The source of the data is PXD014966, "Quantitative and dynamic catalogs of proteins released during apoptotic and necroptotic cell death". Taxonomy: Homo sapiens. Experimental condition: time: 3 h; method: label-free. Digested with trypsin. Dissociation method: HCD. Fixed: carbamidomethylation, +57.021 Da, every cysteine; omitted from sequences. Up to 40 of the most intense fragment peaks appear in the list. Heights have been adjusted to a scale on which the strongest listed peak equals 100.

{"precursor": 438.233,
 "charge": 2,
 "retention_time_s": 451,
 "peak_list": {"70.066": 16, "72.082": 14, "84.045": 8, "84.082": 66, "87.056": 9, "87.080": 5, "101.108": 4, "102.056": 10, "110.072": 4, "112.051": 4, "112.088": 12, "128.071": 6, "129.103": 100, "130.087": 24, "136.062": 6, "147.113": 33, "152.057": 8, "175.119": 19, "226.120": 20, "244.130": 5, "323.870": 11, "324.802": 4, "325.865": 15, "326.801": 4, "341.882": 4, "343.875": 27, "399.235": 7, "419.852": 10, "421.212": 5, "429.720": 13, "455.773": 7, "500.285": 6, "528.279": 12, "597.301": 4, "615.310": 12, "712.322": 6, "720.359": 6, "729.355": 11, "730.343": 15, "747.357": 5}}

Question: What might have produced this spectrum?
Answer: RLEESNK, 95%

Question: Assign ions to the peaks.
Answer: Imm-E-H2O = 84.045, Imm-K-NH3 = 84.082, Imm-N = 87.056, Imm-K = 101.108, Imm-E = 102.056, Imm-R-NH3 = 112.088, y1-H2O = 129.103, y1-NH3 = 130.087, y1 = 147.113, y2-NH3 = 244.130, b3 = 399.235, precursor-NH3 2+ = 429.720, a4 = 500.285, b4 = 528.279, b5-H2O = 597.301, b5 = 615.310, b6-NH3 = 712.322, b6 = 729.355

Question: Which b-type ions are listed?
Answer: b3, b4, b5 and b6.

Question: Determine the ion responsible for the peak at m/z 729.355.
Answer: m/z 729.355 is labelled b6, which refers to the first 6 residues (RLEESN), charge 1+.